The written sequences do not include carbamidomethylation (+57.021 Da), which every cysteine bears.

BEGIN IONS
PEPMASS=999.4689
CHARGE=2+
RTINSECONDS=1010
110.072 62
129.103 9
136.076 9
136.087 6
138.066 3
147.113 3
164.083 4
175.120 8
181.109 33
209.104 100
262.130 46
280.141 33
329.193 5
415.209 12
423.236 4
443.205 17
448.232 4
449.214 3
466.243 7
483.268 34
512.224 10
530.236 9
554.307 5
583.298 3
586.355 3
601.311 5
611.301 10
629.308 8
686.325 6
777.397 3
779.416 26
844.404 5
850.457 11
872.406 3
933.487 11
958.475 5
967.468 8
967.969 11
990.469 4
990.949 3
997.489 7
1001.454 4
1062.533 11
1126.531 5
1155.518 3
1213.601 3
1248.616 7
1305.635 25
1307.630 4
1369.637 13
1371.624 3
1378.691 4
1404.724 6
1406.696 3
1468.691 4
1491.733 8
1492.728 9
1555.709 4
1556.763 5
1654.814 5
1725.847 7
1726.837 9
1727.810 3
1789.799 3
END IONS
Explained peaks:
110.072 immonium H
136.076 immonium Y
175.120 y1+
181.109 a2+
209.104 b2+
262.130 b3-H2O+
280.141 b3+
329.193 y3+
415.209 a4+
443.205 b4+
466.243 y5-NH3+
483.268 y5+
512.224 b5-H2O+
530.236 b5+
554.307 y6+
601.311 a6+
611.301 b6-H2O+
629.308 b6+
686.325 b7+
779.416 y9+
850.457 y10+
872.406 b8+
933.487 y11-CH4SO+
967.468 precursor-CH4SO++
967.969 precursor-CH4SO++ isotope
990.469 precursor-H2O++
990.949 precursor-NH3++
997.489 y11+
1001.454 b9+
1062.533 y12-CH4SO+
1126.531 y12+
1155.518 b11-CH4SO+
1248.616 y13-CH4SO+
1305.635 y14-CH4SO+
1369.637 y14+
1468.691 y15+
1491.733 y16-CH4SO+
1492.728 y16-CH4SO+ isotope
1725.847 y18-CH4SO+
1726.837 y18-CH4SO+ isotope
Candidate: HAAYSVGWEM[+15.9949]APAGAPGPGR [0.99]
Modified residues: oxidation on M10; Monoisotopic mass: 1996.9214 Da; Error: +0.9 ppm; Bond coverage: 14 of 19; Species: Homo sapiens; Measured neutral mass: 1996.923 Da

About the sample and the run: The sample was obtained from Homo sapiens. Sample details: run type: fraction series; material: post-mortem brain tissue; clinical group: dementia; fraction: ERLIC fraction 04. The proteins had been digested by trypsin. Fragmentation used: HCD.